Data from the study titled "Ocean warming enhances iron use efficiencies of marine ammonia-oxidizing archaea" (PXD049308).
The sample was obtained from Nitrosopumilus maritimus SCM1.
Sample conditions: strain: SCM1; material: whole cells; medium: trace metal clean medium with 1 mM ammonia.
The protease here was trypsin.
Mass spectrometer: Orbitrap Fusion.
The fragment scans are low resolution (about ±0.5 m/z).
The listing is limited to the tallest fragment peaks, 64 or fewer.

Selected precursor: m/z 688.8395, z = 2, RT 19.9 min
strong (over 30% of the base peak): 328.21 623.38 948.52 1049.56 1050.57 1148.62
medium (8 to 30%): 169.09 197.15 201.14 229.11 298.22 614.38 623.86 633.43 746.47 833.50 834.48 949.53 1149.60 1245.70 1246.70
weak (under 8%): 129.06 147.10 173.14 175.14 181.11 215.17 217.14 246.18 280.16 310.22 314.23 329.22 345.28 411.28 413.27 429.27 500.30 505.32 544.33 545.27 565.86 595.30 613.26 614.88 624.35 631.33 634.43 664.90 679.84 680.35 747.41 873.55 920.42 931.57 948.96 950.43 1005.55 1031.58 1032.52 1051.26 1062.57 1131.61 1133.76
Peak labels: {"175.14": "y1", "201.14": "a2", "229.11": "b2", "246.18": "y2", "310.22": "b3-H2O", "328.21": "b3", "345.28": "y3", "411.28": "b4-H2O", "429.27": "b4", "505.32": "y4", "544.33": "b5", "545.27": "b5 iso1", "613.26": "b6-H2O", "623.38": "y11++", "631.33": "b6", "633.43": "y5", "634.43": "y5 iso1", "679.84": "precursor-H2O++", "746.47": "y6", "747.41": "y6 iso1", "833.50": "y7", "834.48": "y7 iso1", "931.57": "y8-NH3", "948.52": "y8", "1031.58": "y9-H2O", "1049.56": "y9", "1050.57": "y9 iso1", "1148.62": "y10", "1149.60": "y10 iso1", "1245.70": "y11", "1246.70": "y11 iso1"}
First choice: MPVTDSIQC[Carbamidomethyl]VAR (0.99)
Calculated monoisotopic mass: 1375.6588 Da; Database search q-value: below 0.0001; Protein: Transcription initiation factor IIB (tfb, A9A511); Location: 209-220